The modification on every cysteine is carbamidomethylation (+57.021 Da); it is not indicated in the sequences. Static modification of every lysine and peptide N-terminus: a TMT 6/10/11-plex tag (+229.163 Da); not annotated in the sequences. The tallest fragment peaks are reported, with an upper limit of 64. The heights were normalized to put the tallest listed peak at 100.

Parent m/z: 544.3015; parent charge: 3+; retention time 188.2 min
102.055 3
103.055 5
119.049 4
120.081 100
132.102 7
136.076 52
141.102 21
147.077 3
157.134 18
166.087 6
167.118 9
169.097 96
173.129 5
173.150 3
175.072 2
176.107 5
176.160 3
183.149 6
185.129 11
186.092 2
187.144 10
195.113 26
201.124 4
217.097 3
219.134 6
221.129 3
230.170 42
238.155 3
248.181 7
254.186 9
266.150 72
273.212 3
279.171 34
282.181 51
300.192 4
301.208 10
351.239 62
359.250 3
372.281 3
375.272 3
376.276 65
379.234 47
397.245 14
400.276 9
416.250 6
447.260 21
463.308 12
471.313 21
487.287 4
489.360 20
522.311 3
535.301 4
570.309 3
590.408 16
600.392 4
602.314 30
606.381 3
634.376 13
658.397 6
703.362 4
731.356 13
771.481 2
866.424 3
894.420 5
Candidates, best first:
  WADEYFTIK [firm, 99%]
Chemical formula: C73[13C]8H117N13[15N]2O20
Mass error: +1.1 ppm
Intensity explained: 35%
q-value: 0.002
Source protein: coproporphyrinogen oxidase (CPO, R1BIJ4)
Position in protein: 246-254
Organism: Emiliania huxleyi
Precursor neutral mass: 1629.883 Da
Matched peaks:
376.276,y1 +K
489.360,y2 +I
590.408,y3 +T
416.250,b1 +W
487.287,b2 +A
602.314,b3 +D
731.356,b4 +E
894.420,b5 +Y
359.250,y1-NH3
703.362,a4
866.424,a5
102.055,imm(E)
120.081,imm(F)
136.076,imm(Y)
230.170,cleaved tag

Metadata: The material is from Emiliania huxleyi. Cells sonicated in SDS buffer, FASP/on-filter tryptic digest, TMT labelling, C18 desalting; nanoLC (EASY-nLC 1000, C18, 4 h gradient) on Q Exactive HF. Protein digestion was performed with trypsin. Fragment spectra were generated by HCD and measured on Q Exactive HF.